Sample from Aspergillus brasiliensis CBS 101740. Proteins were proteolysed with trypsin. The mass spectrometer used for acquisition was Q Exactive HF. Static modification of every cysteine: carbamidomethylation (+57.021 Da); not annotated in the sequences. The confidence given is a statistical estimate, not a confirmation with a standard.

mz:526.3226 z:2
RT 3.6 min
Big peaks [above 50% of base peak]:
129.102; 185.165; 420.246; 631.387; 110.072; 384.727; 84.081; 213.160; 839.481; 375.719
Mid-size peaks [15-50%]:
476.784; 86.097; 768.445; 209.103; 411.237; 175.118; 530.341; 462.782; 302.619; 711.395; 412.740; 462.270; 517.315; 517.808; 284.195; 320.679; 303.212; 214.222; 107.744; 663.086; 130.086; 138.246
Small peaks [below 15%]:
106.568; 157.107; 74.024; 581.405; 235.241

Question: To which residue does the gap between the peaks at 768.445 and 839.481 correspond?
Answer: Subtraction gives 71.036, which matches the residue mass of alanine (A) (71.037).

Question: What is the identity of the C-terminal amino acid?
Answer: It is lysine (K).

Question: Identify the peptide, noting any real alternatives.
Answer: VLAHTQVRK 99%

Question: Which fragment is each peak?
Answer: 303.212: y2, 530.341: y4, 631.387: y5, 768.445: y6, 384.727: y6(2+), 839.481: y7, 420.246: y7(2+), 476.784: y8(2+), 213.160: b2, 284.195: b3, 129.102: y1-18, 130.086: y1-17, 375.719: y6-18(2+), 411.237: y7-18(2+), 185.165: a2, 517.315: precursor-18(2+), 517.808: precursor-17(2+), 209.103: internal-AH, 84.081: imm. K-17, 86.097: imm. L/I, 110.072: imm. H

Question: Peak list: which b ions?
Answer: b2 and b3.